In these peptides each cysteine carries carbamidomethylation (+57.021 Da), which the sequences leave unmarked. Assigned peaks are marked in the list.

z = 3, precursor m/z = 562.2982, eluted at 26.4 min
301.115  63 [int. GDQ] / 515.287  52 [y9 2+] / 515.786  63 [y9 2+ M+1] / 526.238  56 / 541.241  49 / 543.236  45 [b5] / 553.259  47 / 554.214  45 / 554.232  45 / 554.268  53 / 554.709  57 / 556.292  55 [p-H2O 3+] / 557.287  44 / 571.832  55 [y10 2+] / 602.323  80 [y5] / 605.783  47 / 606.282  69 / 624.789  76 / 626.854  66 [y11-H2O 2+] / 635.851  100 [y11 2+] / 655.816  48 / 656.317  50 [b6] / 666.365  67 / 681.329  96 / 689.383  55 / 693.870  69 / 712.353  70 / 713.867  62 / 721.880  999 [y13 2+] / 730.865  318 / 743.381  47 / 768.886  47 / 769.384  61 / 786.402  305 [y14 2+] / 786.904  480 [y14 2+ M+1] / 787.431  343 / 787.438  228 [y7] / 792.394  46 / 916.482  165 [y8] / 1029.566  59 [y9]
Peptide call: LEGDQLLEGKQDALR
ID confidence: 0.99
Error: -3.8 ppm
Share of listed intensity explained: 60%
Bonds covered: 8 of 14
Order taken from the database: G3-D4, G9-K10, Q11-R15

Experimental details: The biological source of the sample is Flavobacterium sp. F52. The sample: strain: DSM2064 (UW101); material: whole cells; medium: minimal A medium with xyloglucan. For digestion, trypsin was used. The instrument used was Orbitrap Fusion.